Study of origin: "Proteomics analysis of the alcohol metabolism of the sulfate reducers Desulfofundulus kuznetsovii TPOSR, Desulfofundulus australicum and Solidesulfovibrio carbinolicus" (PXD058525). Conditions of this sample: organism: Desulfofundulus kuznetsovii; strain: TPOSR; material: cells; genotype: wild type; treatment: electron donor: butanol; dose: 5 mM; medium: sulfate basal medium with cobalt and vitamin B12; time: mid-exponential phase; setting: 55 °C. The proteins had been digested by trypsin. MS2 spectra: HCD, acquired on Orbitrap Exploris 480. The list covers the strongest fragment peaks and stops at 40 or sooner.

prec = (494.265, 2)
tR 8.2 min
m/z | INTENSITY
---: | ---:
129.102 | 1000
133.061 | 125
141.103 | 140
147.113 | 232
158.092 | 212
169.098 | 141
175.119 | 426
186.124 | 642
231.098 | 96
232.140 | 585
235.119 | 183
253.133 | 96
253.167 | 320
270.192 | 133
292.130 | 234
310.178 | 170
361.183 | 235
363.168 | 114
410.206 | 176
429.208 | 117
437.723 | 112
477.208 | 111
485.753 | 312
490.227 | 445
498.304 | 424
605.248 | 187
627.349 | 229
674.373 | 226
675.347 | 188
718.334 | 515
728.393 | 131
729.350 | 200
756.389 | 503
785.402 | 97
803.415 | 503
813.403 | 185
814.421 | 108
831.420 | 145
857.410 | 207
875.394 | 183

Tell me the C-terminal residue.
It is arginine (R).

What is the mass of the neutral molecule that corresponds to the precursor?
The m/z less the proton mass (1.00728), all multiplied by 2, is 986.515 Da.

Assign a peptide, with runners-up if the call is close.
IRLDEEGR - 0.99

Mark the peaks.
{"175.119": "y1 +R", "232.140": "y2 +G", "361.183": "y3 +E", "490.227": "y4 +E", "605.248": "y5 +D", "718.334": "y6 +L", "437.723": "y7(2+) +R", "270.192": "b2 +IR", "498.304": "b4 +LD", "627.349": "b5 +E", "756.389": "b6 +E", "813.403": "b7 +G", "158.092": "y1-NH3", "857.410": "y7-NH3", "429.208": "y7-NH3(2+)", "253.167": "b2-NH3", "728.393": "a6", "485.753": "precursor-NH3(2+)"}

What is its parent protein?
Large ribosomal subunit protein uL6 (rplF, A0A1M4YZX7, Desulfofundulus australicus), residues 43 to 50; it is shared, with other genes numbering 1.

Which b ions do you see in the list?
b2, b4, b5, b6 and b7.